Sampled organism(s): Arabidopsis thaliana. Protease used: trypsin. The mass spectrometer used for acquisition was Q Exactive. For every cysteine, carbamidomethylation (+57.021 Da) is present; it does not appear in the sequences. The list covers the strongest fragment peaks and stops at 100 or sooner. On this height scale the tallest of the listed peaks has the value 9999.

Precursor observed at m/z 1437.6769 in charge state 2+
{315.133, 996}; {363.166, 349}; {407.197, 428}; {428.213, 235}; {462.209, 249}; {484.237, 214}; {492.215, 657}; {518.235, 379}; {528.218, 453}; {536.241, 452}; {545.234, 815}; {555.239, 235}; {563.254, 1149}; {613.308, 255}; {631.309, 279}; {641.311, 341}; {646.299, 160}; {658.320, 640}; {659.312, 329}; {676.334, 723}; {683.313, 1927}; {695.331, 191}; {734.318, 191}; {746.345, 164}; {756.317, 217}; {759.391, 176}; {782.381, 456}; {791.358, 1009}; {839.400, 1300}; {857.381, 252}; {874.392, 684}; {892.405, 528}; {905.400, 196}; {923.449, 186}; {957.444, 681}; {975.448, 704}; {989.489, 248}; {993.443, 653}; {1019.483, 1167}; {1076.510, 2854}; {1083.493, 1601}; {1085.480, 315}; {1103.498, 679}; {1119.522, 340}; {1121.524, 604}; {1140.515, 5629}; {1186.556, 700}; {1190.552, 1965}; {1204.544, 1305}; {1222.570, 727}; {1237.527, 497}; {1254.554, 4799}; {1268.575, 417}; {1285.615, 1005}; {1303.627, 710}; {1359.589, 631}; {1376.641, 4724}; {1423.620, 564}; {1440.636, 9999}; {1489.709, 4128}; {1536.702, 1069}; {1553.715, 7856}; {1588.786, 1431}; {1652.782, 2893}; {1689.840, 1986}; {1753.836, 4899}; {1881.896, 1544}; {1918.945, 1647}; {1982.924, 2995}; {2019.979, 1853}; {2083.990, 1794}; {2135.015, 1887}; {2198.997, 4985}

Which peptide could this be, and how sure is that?
TFNEALDTTQTVIWNGPM(ox)GVFEMEK [0.99]

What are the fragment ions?
1440.636: y12+
1553.715: y13+
1140.515: y10+
2198.997: y19+
1753.836: y15+
1254.554: y11+
1376.641: y12-CH4SO+
1982.924: y17+
1652.782: y14+
1076.510: y10-CH4SO+
1689.840: y15-CH4SO+
1190.552: y11-CH4SO+
683.313: y5+
2135.015: y19-CH4SO+
2083.990: y18+
1918.945: y17-CH4SO+
1083.493: y9+
1881.896: y16+
1588.786: y14-CH4SO+
1204.544: b11-H2O+
839.400: y7+
563.254: b5+
1536.702: y13-NH3+
791.358: b7+
315.133: int NEA
545.234: b5-H2O+
1222.570: b11+
676.334: b6+
1303.627: b12-H2O+
975.448: b9-H2O+
874.392: b8-H2O+
1103.498: b10-H2O+
492.215: b4+
993.443: b9+
658.320: b6-H2O+
1121.524: b10+
1423.620: y12-NH3+
892.405: b8+
1237.527: y11-NH3+
782.381: y6+
536.241: y4+
407.197: y3+
518.235: y4-H2O+
363.166: b3+
659.312: b6-NH3+
428.213: int NEAL

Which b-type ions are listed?
b3, b4, b5, b6, b7, b8, b9, b10 and b11.

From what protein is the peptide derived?
Phosphoglycerate kinase 1, chloroplastic (PGK1, Q9LD57), residues 382 to 406.